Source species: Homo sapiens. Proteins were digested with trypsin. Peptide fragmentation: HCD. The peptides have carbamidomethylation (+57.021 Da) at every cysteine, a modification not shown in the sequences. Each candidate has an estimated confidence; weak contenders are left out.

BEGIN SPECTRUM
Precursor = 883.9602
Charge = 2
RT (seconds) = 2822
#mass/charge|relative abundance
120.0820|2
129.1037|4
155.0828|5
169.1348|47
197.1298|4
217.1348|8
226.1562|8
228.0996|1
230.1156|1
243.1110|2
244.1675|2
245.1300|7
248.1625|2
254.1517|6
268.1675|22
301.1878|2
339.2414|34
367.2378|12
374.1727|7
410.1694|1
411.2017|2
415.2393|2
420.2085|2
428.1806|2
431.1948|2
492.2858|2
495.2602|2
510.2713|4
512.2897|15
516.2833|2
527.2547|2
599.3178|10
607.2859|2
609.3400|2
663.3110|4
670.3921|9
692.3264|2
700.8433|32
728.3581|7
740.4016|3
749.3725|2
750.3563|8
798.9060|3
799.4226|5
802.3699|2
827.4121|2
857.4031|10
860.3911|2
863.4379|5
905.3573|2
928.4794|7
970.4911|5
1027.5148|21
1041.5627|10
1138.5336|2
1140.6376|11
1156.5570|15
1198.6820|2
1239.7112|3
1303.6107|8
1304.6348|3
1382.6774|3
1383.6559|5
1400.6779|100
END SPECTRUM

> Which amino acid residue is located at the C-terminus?
K, lysine.

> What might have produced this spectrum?
LGPVPFEGLEESPNGPK - 99%

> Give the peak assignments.
y2 (244.1675), y3 (301.1878), y5 (512.2897), y6 (599.3178), y7 (728.3581), y8 (857.4031), y9 (970.4911), y10 (1027.5148), y11 (1156.5570), y12 (1303.6107), y13 (1400.6779), y13^2+ (700.8433), y15^2+ (798.9060), y16^2+ (827.4121), b3 (268.1675), b4 (367.2378), b7 (740.4016), y1-H2O (129.1037), y2-H2O (226.1562), y5-NH3 (495.2602), y11-H2O (1138.5336), y13-H2O (1382.6774), y13-NH3 (1383.6559), y13-NH3^2+ (692.3264), a4 (339.2414), internal-GP (155.0828), internal-PV-CO (169.1348), internal-PV (197.1298), internal-PF-CO (217.1348), internal-PF (245.1300), internal-GPV (254.1517), internal-PFE (374.1727), internal-ESPN (428.1806), internal-PFEG (431.1948), Imm-F (120.0820)